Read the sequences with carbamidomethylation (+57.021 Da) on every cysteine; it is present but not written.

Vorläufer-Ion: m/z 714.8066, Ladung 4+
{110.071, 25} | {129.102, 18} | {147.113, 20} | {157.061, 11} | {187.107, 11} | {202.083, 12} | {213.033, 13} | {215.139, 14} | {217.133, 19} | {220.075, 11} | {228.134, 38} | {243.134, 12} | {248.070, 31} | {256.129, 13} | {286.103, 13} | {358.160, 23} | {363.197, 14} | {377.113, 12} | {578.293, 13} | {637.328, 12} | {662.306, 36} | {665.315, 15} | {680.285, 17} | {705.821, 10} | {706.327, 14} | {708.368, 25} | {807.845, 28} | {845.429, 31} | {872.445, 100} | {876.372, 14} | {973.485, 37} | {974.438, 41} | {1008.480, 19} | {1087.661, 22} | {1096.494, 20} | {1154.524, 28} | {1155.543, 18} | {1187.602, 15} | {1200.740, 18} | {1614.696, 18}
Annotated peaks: 147.113 is y1 | 680.285 is y11++ | 1614.696 is y14 | 807.845 is y14++ | 876.372 is y15++ | 974.438 is y17++ | 1096.494 is y19++ | 248.070 is b2 | 377.113 is b3 | 129.102 is y1-H2O | 220.075 is a2 | 256.129 is PGT internal | 110.071 is immonium H
Best match: SCESNSPFPVHPGTPECCTHEGLEK (0.90)
Modifications: only the fixed ones; Chemical formula: C118H178N34O43S3; Intensity explained: 31%; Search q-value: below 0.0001; Residues whose order the peaks leave open: S1-C2, S4-S6, P7-F8, P9-V10, P12-T14, P15-E24
Likely interfering peptide: IEDVTPIPSDSTR (2+, m/z 715.36): 243.134 is b2 | 358.160 is b3 | 363.197 is y3 | 662.306 is y6 | 872.445 is y8

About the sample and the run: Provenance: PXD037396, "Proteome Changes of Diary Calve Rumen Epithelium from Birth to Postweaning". The sample under study is from Bos taurus. Conditions of this sample: strain: Holstein; material: rumen epithelium. Enzyme: trypsin. Fragmentation by HCD; spectra measured on Q Exactive HF.